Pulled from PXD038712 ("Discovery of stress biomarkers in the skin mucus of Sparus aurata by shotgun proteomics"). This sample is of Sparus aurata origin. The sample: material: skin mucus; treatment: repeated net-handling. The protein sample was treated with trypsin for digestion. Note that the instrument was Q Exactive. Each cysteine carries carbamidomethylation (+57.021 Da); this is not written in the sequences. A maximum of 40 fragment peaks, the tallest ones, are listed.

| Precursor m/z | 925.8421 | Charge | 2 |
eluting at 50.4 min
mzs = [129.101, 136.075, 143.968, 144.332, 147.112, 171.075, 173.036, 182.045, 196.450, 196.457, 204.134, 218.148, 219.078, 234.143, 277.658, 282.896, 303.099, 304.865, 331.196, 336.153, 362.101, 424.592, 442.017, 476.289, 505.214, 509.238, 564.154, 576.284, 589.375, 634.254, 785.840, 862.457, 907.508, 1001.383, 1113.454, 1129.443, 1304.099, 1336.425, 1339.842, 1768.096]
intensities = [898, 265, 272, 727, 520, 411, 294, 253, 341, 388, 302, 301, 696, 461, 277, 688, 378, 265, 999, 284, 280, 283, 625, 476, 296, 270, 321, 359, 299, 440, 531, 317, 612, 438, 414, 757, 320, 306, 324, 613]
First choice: DMDDSSAGASM[Oxidation]EEGSMSK
Estimated probability: 90%
Error: +2.4 ppm | Cleavages seen: 7 of 17 | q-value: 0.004 | Species: Sparus aurata | Measured neutral mass: 1849.670 Da
Fragment matches:
129.101  y1-H2O
147.112  y1
219.078  a2
234.143  y2
362.101  b3
509.238  y5
564.154  b5
1001.383  y9
1129.443  y11